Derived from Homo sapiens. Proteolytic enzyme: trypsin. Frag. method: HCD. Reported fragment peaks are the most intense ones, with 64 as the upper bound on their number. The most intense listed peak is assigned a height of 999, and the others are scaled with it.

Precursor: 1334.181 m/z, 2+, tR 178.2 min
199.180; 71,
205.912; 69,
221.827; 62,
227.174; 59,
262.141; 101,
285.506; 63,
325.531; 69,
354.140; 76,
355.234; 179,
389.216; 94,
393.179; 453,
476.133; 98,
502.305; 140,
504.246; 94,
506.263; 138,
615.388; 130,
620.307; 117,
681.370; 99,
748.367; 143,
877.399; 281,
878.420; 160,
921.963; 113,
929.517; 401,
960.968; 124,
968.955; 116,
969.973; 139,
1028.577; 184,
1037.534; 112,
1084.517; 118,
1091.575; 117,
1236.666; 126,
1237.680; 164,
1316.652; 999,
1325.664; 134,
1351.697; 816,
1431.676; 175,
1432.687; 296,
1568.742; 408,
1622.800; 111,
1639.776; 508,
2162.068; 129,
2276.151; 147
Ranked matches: {"LLQFLDQAVAHDPQTLEQNIMDK": "confident"}
Modifications: none | Elemental formula: C117H187N31O38S | Bond coverage: 15 of 22 | Protein match: Integrator complex subunit 1 (INTS1, Q8N201) | Position in protein: 1261-1283 | Measured neutral mass: 2666.347 Da
Annotated peaks:
1316.652,y11
1351.697,b12
1639.776,y14
393.179,y3
1568.742,y13
929.517,b8
1432.687,y12 M+1
877.399,y7
1028.577,b9
355.234,b3
1431.676,y12
1237.680,b11 M+1
748.367,y6
502.305,b4
506.263,y4
1325.664,precursor-NH3²⁺
615.388,b5
2162.068,b19
1236.666,b11
960.968,y17-NH3²⁺
620.307,y5
262.141,y2
504.246,QFLD internal
389.216,LQF internal
199.180,a2
227.174,b2